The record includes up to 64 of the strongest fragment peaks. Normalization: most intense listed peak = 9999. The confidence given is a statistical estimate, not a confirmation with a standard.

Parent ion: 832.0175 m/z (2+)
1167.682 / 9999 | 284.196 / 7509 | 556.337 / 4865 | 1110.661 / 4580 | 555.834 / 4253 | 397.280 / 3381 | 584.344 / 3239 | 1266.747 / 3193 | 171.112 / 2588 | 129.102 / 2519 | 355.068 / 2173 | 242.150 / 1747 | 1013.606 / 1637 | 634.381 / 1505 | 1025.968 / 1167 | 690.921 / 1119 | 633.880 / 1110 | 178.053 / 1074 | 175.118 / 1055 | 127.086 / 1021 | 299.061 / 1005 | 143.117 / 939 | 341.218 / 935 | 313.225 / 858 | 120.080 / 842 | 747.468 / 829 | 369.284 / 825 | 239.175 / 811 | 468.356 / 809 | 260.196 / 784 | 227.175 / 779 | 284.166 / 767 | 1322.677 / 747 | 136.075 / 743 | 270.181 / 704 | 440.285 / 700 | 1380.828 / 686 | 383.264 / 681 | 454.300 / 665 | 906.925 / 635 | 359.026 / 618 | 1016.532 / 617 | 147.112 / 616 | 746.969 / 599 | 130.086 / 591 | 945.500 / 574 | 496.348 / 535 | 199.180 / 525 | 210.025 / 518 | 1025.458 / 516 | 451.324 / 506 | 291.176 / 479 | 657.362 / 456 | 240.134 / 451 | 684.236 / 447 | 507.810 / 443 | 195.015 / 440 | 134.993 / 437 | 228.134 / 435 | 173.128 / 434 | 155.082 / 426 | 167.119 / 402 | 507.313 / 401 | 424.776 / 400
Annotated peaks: 127.086 int. GP-28 | 143.117 a2 | 155.082 int. GP | 171.112 b2 | 175.118 y1 | 199.180 int. IL-28 | 227.175 int. IL | 270.181 int. LVG | 284.196 b3 | 369.284 a4 | 383.264 int. LLVG | 397.280 b4 | 468.356 a5 | 496.348 b5 | 555.834 y11^2+ | 556.337 y11^2+ isotope | 584.344 y12^2+ | 633.880 y13^2+ | 634.381 y13^2+ isotope | 747.468 b8 | 1013.606 y10 | 1110.661 y11 | 1167.682 y12 | 1266.747 y13
Potential peptides:
1) GILLVGPPGTGKTLLAR (prob. 0.99)
Modified residues: none
Calculated monoisotopic mass: 1662.0192 Da
Precursor error: +0.7 ppm
Share of listed intensity explained: 65%
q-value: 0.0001
Residues whose order the peaks leave open: G1-I2, G9-A16

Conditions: The study's record names Homo sapiens and Mus musculus. The digest was prepared with trypsin. Mass spectrometer: Q Exactive.